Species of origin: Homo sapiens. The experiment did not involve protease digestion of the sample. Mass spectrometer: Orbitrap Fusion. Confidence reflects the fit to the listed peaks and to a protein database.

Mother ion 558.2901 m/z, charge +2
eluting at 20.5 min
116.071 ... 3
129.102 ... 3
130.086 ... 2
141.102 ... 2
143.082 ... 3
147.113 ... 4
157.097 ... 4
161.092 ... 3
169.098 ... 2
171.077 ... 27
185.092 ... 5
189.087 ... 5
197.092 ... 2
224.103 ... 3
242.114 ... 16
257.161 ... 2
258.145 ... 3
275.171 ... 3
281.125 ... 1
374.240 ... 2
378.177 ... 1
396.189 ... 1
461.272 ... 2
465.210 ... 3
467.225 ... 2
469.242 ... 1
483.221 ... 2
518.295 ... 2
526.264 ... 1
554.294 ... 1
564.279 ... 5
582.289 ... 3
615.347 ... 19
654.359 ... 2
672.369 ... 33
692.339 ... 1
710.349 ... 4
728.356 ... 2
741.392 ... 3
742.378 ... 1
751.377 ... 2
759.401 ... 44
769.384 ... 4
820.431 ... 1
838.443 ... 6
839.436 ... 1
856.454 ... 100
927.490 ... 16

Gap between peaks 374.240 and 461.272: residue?
The match is serine (S): gap 87.032, residue mass 87.032.

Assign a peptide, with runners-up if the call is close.
- STAPSGPGSVQK (0.99)

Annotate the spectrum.
mz,ion
856.454,y9
759.401,y8
672.369,y7
171.077,b2-18
615.347,y6
927.490,y10
242.114,b3-18
838.443,y9-18
185.092,int PS
189.087,b2
157.097,int PS-28
147.113,y1
161.092,a2
129.102,y1-18
741.392,y8-18
258.145,y2-17
275.171,y2
374.240,y3
141.102,int AP-28
483.221,b6-18
169.098,int AP
518.295,y5
461.272,y4
257.161,y2-18
130.086,y1-17
654.359,y7-18
742.378,y8-17
396.189,int PSGPG
469.242,int PGSVQ

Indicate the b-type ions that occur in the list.
b2.

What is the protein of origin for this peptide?
Transcription initiation factor TFIID subunit 6 (TAF6, P49848), residues 594 to 605.

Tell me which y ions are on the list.
y1, y2, y3, y4, y5, y6, y7, y8, y9 and y10.